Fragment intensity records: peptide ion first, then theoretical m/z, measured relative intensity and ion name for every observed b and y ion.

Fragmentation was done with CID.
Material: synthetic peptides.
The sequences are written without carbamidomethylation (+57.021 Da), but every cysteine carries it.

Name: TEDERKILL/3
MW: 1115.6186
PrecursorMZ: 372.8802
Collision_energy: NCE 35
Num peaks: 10
132.102 7 y1
231.098 10 b2
245.186 2 y2
321.737 3 y5 2+
346.124 32 b3
386.258 100 y6 2+
436.727 2 b7 2+
443.771 46 y7 2+
493.269 7 b8 2+
508.293 40 y8 2+

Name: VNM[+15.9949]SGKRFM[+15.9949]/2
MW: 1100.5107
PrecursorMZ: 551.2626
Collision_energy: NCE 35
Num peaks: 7
313.122 22 y2
444.707 67 y7 2+
469.223 56 y3
501.728 100 y8 2+
654.339 22 y5
741.371 44 y6
888.407 11 y7

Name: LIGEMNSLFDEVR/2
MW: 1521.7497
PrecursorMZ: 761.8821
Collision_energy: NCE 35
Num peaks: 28
227.175 6 b2
274.187 10 y2
284.197 4 b3
389.708 1 y6 2+
403.230 21 y3
413.239 14 b4
433.224 2 y7 2+
490.246 2 y8 2+
518.257 46 y4
544.280 12 b5
555.766 11 y9 2+
620.287 3 y10 2+
648.798 49 y11 2+
658.323 15 b6
665.325 96 y5
705.340 24 y12 2+
745.355 15 b7
778.409 45 y6
858.439 14 b8
865.441 58 y7
979.484 74 y8
1005.507 13 b9
1110.525 60 y9
1120.534 15 b10
1239.567 10 y10
1249.577 7 b11
1296.589 100 y11
1348.645 7 b12

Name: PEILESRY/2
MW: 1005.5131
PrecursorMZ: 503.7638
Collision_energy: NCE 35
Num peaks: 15
182.081 5 y1
227.103 71 b2
338.182 3 y2
340.187 43 b3
390.716 2 y6 2+
413.227 27 b7 2+
425.214 48 y3
453.271 14 b4
554.257 54 y4
582.313 12 b5
667.341 78 y5
669.345 2 b6
780.425 100 y6
825.446 4 b7
909.468 13 y7

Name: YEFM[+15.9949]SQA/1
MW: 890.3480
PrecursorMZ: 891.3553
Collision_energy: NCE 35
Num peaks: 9
293.113 3 b2
305.146 3 y3
440.182 13 b3
452.181 14 y4
587.217 39 b4
599.249 60 y5
674.249 24 b5
728.292 1 y6
802.308 100 b6

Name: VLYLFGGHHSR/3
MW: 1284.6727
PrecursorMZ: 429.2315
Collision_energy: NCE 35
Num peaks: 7
213.160 7 b2
325.660 1 y6 2+
376.223 1 b3
399.210 4 y3
455.736 5 y8 2+
537.267 100 y9 2+
593.809 8 y10 2+

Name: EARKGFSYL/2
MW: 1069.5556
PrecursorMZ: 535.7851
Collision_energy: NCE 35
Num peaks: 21
201.087 11 b2
243.145 3 b4 2+
271.656 2 b5 2+
295.165 32 y2
345.190 4 b6 2+
357.188 7 b3
382.197 7 y3
388.706 8 b7 2+
435.745 3 y7 2+
470.238 100 b8 2+
471.264 91 y8 2+
485.283 14 b4
529.266 2 y4
542.305 3 b5
586.287 2 y5
689.373 30 b6
714.382 5 y6
776.405 27 b7
870.483 7 y7
939.468 9 b8
941.520 3 y8

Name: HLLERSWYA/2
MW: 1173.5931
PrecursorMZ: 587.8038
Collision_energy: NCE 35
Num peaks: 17
251.150 57 b2
253.118 5 y2
364.234 5 b3
368.709 8 b6 2+
439.198 2 y3
461.748 21 b7 2+
493.277 4 b4
519.274 1 y8 2+
526.230 1 y4
543.280 75 b8 2+
649.378 4 b5
682.331 8 y5
736.410 4 b6
811.373 17 y6
922.489 11 b7
924.457 100 y7
1037.542 23 y8

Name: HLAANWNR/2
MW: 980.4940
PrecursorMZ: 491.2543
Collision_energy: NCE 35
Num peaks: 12
175.119 1 y1
251.150 48 b2
322.187 4 b3
393.224 3 b4
422.725 1 y7 2+
475.241 2 y3
507.267 1 b5
589.284 5 y4
660.321 17 y5
731.358 100 y6
807.390 1 b7
844.442 20 y7